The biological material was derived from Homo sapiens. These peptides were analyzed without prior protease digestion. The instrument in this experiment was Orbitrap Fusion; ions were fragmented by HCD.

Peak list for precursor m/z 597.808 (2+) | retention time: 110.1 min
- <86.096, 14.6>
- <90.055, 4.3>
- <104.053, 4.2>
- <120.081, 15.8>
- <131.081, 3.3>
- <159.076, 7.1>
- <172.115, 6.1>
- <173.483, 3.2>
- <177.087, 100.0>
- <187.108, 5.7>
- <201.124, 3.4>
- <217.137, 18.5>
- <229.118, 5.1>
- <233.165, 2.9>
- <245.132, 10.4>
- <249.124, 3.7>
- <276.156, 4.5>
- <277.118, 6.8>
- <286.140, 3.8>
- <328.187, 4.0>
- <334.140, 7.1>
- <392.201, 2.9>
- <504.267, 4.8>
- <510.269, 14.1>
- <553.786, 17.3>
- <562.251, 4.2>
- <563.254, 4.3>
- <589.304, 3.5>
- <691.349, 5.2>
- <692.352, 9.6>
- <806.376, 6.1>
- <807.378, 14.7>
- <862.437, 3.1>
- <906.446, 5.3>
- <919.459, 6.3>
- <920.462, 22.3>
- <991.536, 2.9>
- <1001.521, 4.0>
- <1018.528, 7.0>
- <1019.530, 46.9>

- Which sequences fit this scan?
  MLFEGLDLVSA (prob. 0.99)

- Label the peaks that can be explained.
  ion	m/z
imm(L/I)	86.096
y_1+	90.055
imm(M)	104.053
imm(F)	120.081
y_2-H2O+	159.076
y_2+	177.087
int VS	187.108
int LD-CO	201.124
a_2+	217.137
int LD	229.118
b_2+	245.132
int FE-CO	249.124
y_3+	276.156
int FE	277.118
int GLD	286.140
int DLV	328.187
int FEG	334.140
b_3+	392.201
y_5+	504.267
b_6+	691.349
b_7+	806.376
b_8+	919.459
b_9+	1018.528